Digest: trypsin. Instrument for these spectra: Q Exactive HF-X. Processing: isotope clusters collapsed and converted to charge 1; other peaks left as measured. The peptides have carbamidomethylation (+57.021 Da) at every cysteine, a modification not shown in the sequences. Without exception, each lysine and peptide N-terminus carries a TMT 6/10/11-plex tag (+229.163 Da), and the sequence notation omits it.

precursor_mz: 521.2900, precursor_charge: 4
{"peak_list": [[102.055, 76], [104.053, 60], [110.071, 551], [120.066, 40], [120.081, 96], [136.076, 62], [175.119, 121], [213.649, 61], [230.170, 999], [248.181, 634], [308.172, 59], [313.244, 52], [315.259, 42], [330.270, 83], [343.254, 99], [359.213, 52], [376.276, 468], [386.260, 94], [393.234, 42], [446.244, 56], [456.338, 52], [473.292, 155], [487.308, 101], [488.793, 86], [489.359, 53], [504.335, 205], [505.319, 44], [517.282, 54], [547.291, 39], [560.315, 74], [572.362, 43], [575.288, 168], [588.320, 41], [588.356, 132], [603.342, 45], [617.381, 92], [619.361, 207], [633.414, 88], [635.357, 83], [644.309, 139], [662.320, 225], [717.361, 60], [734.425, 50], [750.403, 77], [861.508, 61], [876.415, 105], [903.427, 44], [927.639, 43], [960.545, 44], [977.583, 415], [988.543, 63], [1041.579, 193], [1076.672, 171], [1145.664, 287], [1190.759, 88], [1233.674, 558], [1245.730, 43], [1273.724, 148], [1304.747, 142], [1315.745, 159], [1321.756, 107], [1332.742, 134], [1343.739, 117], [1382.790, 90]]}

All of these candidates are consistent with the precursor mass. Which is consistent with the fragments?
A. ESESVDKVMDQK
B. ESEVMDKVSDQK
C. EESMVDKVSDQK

A, that is, ESESVDKVMDQK.

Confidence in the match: high, 99%
Peak annotations: E immonium = 102.055, M immonium = 104.053, whole tag = 230.170, b1 = 359.213, y1 = 376.276, b2 = 446.244, y2-NH3 = 487.308, y2 = 504.335, a3 = 547.291, int VDK = 572.362, b3 = 575.288, y3 = 619.361, b4-H2O = 644.309, b4 = 662.320, y4 = 750.403, b6 = 876.415, b7 = 1233.674, a8 = 1304.747, y7 = 1321.756, b8 = 1332.742